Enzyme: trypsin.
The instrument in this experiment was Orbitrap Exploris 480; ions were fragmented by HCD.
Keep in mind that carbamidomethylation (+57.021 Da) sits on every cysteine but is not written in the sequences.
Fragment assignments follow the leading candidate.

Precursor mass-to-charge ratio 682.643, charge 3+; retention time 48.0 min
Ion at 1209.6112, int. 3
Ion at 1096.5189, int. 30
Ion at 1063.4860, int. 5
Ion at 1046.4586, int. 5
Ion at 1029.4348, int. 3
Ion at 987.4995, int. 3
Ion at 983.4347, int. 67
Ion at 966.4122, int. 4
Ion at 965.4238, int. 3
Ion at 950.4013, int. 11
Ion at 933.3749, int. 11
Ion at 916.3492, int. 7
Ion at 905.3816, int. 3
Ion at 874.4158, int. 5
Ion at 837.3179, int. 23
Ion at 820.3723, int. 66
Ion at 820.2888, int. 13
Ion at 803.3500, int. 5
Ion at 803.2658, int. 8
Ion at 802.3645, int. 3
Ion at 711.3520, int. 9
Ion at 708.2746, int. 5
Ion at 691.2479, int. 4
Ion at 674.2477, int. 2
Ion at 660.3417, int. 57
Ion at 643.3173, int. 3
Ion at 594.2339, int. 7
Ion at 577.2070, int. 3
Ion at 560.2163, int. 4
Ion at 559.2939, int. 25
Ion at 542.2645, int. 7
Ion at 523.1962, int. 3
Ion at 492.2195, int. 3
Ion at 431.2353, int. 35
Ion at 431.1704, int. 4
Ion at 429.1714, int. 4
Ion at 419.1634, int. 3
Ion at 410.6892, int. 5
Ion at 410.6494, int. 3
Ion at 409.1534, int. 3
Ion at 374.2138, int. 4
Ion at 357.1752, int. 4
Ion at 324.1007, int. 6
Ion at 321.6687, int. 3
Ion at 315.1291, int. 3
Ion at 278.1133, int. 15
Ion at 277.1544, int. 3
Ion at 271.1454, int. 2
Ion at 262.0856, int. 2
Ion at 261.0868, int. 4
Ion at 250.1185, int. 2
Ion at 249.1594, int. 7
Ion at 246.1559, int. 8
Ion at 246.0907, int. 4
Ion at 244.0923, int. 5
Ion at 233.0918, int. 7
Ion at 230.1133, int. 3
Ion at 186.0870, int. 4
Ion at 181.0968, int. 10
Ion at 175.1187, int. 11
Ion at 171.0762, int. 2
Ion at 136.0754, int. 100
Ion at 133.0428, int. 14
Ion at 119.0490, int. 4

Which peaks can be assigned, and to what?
{"175.12": "y1+", "246.16": "y2+", "374.21": "y3+", "431.24": "y4+", "559.29": "y5+", "660.34": "y6+", "820.37": "y7+", "410.69": "y7++", "983.43": "y8+", "492.22": "y8++", "1096.52": "y9+", "1209.61": "y10+", "278.11": "b2+", "409.15": "b3+", "523.20": "b4+", "594.23": "b5+", "708.27": "b6+", "837.32": "b7+", "950.40": "b8+", "1063.49": "b9+", "542.26": "y5-NH3+", "643.32": "y6-NH3+", "321.67": "y6-H2O++", "802.36": "y7-H2O+", "803.35": "y7-NH3+", "965.42": "y8-H2O+", "966.41": "y8-NH3+", "261.09": "b2-NH3+", "577.21": "b5-NH3+", "691.25": "b6-NH3+", "820.29": "b7-NH3+", "933.37": "b8-NH3+", "1046.46": "b9-NH3+", "250.12": "a2+", "186.09": "internal NA", "230.11": "internal TQ", "244.09": "internal NE", "246.09": "internal NM", "249.16": "internal LY-CO", "262.09": "internal CT", "277.15": "internal LY", "315.13": "internal ANE", "324.10": "internal YC", "357.18": "internal NEI", "429.17": "internal NANE", "431.17": "internal NMNA", "133.04": "imm C(cam)", "136.08": "imm Y"}

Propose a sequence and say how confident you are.
YNMNANEILYCTQGQAR
Certainty: very strong, 99%